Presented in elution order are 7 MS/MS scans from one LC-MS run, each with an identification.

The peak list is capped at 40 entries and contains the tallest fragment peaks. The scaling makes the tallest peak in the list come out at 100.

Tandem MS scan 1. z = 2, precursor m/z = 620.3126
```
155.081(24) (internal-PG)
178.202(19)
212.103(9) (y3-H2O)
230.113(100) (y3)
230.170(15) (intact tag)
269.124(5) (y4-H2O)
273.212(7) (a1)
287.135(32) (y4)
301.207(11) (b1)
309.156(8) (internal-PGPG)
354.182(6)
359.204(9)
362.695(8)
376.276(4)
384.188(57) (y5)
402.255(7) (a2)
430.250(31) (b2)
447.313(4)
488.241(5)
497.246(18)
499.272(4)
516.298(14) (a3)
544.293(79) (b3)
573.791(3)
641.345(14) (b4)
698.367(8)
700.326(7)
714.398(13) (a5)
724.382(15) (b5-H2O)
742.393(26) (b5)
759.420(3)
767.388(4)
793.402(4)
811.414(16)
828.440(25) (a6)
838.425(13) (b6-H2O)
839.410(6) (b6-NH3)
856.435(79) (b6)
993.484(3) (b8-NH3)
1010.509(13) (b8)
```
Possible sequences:
#1 (+229.16)-AENPTNPGPGG 99%

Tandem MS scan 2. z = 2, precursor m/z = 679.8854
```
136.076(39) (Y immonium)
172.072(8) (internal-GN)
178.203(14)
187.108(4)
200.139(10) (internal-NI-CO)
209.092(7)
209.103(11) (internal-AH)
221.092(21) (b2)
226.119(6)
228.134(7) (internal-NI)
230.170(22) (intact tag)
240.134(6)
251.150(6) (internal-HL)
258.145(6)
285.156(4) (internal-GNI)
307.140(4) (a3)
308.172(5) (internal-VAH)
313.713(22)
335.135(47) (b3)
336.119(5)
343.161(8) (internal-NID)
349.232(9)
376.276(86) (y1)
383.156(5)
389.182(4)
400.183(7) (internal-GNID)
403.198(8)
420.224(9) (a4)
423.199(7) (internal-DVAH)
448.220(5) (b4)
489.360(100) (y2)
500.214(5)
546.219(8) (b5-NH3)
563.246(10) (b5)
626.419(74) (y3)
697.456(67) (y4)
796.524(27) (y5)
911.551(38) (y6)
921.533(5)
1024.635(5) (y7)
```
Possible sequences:
#1 YGNIDVAHLK(+229.16) 99%

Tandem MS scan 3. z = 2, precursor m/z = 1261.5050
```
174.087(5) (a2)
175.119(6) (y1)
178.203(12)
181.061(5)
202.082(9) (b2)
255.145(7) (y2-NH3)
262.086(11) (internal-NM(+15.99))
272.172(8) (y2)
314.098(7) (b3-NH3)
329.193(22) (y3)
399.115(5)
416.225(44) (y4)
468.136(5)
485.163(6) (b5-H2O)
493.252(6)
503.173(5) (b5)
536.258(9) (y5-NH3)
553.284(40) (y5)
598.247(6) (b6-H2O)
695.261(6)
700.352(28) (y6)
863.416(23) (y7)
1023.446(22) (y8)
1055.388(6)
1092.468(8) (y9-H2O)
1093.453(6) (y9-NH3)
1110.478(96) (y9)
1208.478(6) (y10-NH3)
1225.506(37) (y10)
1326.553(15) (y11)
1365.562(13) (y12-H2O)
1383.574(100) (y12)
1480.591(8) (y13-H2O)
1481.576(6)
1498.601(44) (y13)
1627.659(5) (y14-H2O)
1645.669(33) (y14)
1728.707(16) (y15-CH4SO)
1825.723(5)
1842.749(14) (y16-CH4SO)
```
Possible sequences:
#1 NSEDGLNM(+15.99)FDGTDSC(+57.02)YFHSGPR 99%

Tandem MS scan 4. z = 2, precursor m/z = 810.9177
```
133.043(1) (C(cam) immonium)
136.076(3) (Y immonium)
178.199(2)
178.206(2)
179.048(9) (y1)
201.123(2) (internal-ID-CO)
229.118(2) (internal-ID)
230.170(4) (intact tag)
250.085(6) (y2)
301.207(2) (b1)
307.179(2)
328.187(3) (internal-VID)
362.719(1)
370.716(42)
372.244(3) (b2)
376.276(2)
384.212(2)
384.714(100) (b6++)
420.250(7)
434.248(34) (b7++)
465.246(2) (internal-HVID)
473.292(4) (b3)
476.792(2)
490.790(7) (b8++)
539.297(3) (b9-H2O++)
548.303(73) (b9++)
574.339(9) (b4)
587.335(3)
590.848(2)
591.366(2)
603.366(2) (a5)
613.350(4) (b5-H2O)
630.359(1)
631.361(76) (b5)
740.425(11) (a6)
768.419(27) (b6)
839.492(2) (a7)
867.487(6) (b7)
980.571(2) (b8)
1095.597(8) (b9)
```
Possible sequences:
#1 (+229.16)-AATTGHVIDIYAC(+57.02) 99%

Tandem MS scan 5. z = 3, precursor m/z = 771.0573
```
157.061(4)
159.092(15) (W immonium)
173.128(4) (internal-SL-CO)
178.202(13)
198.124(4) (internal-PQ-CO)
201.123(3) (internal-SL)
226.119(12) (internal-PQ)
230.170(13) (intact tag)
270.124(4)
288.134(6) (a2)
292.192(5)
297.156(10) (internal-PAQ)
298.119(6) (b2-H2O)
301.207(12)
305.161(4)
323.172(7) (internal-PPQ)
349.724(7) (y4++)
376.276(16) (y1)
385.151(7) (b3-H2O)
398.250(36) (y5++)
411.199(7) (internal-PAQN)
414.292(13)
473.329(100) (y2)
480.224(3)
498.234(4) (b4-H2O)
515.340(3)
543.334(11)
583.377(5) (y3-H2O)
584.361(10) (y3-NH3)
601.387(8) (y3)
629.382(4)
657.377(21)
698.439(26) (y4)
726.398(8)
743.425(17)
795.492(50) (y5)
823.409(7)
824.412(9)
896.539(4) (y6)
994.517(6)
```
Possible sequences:
#1 EWSLESSPAQNWTPPQPK(+229.16) 90%

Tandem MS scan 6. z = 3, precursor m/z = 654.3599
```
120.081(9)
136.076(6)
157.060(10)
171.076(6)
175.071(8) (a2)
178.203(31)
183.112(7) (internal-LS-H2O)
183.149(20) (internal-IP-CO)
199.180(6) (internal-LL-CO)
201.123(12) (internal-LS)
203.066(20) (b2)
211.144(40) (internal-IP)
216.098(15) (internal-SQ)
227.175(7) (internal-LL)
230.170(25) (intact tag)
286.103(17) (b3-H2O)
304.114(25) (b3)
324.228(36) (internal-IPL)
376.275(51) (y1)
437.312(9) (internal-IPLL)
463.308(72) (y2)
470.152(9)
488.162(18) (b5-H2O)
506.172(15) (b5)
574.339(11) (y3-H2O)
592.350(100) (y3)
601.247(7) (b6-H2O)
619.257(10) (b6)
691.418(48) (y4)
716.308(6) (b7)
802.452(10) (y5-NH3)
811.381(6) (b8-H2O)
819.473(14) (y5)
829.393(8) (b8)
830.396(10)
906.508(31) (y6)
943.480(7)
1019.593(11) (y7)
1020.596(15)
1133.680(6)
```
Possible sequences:
#1 SDTSDIPLLLSQVESK(+229.16) 99%

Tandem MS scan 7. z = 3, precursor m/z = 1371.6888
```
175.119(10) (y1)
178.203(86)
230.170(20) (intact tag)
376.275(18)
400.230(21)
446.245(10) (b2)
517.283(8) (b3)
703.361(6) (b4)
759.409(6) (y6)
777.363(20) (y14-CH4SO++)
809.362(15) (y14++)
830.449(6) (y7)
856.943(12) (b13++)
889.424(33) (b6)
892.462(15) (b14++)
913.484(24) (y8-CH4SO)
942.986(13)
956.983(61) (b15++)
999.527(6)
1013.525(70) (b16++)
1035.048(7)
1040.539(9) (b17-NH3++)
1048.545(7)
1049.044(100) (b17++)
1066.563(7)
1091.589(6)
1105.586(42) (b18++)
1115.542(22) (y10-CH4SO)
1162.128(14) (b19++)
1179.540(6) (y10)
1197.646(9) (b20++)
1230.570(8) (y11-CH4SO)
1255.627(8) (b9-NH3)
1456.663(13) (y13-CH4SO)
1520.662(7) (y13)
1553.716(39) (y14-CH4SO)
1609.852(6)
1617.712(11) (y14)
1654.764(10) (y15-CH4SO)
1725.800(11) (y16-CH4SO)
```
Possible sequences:
#1 (+229.16)-SEAWADNRLPLTEAELALIATPPEDSDM(+15.99)ASLQQQR at M+1 99%

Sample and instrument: Sample organism: Mus musculus. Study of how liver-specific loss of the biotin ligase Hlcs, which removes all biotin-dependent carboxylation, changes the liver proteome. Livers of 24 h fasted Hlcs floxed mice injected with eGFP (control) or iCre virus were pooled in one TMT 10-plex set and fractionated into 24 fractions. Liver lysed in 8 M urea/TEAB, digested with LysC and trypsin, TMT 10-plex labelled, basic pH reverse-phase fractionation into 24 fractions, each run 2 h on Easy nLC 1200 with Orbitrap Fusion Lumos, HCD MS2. Conditions of this sample: run type: fraction series; material: liver; genotype: Hlcs floxed; time: 24 h fasted; tmt mix: eGFP-injected control and iCre-injected Hlcs liver knockout; fraction: 15. The proteins were cleaved with trypsin. Acquisition: HCD on Orbitrap Fusion Lumos.